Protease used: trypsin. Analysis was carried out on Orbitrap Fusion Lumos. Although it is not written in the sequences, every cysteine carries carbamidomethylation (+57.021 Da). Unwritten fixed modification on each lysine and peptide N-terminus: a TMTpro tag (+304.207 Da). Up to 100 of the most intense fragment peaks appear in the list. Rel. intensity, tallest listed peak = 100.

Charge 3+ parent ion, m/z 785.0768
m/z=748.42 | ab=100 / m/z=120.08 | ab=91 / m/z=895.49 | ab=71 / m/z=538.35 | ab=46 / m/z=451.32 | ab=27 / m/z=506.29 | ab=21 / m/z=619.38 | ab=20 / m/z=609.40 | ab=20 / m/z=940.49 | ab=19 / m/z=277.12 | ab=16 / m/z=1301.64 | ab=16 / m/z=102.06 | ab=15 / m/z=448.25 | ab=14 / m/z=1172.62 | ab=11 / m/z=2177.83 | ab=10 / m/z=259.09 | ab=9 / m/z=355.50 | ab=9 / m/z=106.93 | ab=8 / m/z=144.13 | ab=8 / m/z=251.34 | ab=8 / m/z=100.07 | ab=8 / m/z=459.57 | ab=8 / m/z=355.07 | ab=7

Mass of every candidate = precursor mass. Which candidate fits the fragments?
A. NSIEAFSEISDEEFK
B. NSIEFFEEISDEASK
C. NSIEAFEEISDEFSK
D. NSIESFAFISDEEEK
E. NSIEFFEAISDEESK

The answer is NSIEFFEEISDEASK, option B. Matches (b and y ions) = 4 for A, 8 for B, 5 for C, 4 for D and 6 for E.

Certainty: 99%
Peak annotations: imm(E) at 102.06, imm(F) at 120.08, internal EE at 259.09, internal EF at 277.12, y1 at 451.32, b2 at 506.29, y2 at 538.35, y3 at 609.40, b3 at 619.38, b4 at 748.42, b5 at 895.49, y6 at 940.49